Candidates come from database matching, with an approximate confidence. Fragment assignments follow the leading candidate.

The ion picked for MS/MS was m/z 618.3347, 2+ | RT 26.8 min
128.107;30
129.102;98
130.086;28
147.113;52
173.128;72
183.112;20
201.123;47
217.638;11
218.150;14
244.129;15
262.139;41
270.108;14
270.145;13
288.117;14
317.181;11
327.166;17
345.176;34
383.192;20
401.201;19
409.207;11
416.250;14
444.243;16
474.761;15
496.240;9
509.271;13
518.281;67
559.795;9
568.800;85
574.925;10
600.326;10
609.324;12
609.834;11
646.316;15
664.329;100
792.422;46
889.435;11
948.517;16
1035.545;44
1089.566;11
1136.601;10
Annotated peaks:
147.113 y1
262.139 y2
409.207 y3
496.240 y4
664.329 y6
792.422 y7
948.517 y9
474.761 y9²⁺
1035.545 y10
518.281 y10²⁺
1136.601 y11
568.800 y11²⁺
201.123 b2
345.176 b4
444.243 b5
129.102 y1-H2O
130.086 y1-NH3
244.129 y2-H2O
646.316 y6-H2O
509.271 y10-H2O²⁺
559.795 y11-H2O²⁺
183.112 b2-H2O
270.145 b3-H2O
327.166 b4-H2O
173.128 a2
317.181 a4
416.250 a5
609.324 precursor-H2O²⁺
Best match: VTSGVKPASFDK
Reliability: almost certain, 99%
Other contenders: nothing close
Mods: none; Molecular formula: C55H90N14O18; Theoretical neutral mass: 1234.6558 Da; Mass error: -0.7 ppm; Backbone bonds with an ion: 10 of 11; Neutral mass: 1234.655 Da; Order taken from the database: P7-A8

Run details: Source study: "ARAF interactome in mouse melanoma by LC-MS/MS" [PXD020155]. The sample is from Mus musculus. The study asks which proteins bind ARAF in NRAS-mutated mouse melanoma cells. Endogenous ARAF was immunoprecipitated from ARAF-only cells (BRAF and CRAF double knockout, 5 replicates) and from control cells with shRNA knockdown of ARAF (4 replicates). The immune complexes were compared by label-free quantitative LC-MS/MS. Recorded for this sample: strain: NRAS-mutated mouse melanoma cells; material: cultured melanoma cells; medium: HAM F-12 with 10% fetal bovine serum; extract: anti-ARAF immunoprecipitation, on-bead tryptic digest. The peptides come from proteins digested with trypsin. Which instrument and fragmentation? Q Exactive HF-X and HCD.